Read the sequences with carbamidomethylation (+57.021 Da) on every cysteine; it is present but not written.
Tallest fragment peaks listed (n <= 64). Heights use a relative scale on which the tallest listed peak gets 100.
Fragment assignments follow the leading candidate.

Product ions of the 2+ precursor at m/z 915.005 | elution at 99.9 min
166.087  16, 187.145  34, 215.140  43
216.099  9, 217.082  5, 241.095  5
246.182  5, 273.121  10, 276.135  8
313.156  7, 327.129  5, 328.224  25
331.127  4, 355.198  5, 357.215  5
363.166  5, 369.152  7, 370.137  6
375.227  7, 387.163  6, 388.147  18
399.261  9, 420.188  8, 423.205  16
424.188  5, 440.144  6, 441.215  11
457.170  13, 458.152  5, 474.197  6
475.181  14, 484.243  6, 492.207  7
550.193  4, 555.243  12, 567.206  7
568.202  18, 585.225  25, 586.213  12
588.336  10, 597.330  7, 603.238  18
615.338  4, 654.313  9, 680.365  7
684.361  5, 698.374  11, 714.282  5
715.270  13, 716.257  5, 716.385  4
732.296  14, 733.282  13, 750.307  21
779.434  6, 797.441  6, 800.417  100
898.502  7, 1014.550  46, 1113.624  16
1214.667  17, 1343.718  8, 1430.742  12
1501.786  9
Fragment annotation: 187.145 = a2, 215.140 = b2, 217.082 = internal-SE, 246.182 = y2, 327.129 = internal-PDN, 328.224 = b3, 357.215 = y3-H2O, 375.227 = y3, 399.261 = b4, 555.243 = internal-PDNVE, 588.336 = y5, 597.330 = b6-H2O, 615.338 = b6, 654.313 = internal-PDNVEV, 698.374 = b7-H2O, 716.385 = b7, 797.441 = b8-H2O, 800.417 = y7, 1014.550 = y9, 1113.624 = y10, 1214.667 = y11, 1343.718 = y12, 1430.742 = y13, 1501.786 = y14
Best match: TILASETVTIPDNVEVK (99%)
Theoretical neutral mass: 1827.9830 Da
Bond coverage: 11 of 16
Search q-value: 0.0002
From protein: Large ribosomal subunit protein uL6 (NEMVEDRAFT_v1g242566, A7S3C2)
Protein positions: 3-19
Taxon: Nematostella vectensis
Measured neutral mass: 1827.995 Da
Order not shown by the fragments: T1-I2, T9-I10, P11-D12, N13-V14, V16-K17

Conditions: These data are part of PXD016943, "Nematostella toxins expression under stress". The origin of the sample is Nematostella vectensis. Proteolytic enzyme: trypsin. Fragmentation was carried out by HCD, with Q Exactive as the instrument.